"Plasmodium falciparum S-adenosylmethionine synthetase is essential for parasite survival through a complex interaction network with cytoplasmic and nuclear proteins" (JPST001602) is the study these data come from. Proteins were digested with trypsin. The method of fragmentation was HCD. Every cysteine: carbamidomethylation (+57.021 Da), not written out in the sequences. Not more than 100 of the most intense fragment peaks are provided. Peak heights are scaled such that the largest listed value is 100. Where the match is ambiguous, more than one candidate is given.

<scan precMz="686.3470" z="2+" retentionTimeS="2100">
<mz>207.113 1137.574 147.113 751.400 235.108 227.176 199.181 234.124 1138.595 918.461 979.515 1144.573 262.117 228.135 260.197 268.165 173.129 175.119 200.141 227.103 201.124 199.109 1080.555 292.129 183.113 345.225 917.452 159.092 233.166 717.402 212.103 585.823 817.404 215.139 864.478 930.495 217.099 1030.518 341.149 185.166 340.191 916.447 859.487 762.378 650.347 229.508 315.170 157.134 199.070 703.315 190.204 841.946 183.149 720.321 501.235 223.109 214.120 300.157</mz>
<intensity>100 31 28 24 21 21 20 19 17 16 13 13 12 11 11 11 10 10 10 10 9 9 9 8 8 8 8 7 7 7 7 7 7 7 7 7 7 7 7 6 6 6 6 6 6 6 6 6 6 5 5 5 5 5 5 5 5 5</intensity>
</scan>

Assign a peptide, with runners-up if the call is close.
SFGTDITENFLK - 0.99

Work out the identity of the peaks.
207.113 a2
1137.574 y10
147.113 y1
751.400 y6
235.108 b2
234.124 NF-CO internal
979.515 y8
262.117 NF internal
260.197 y2
1080.555 y9
292.129 b3
215.139 IT internal
864.478 y7
217.099 b2-H2O
650.347 y5

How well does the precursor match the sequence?
The m/z calculates to 686.3432, so the error is +5.6 ppm.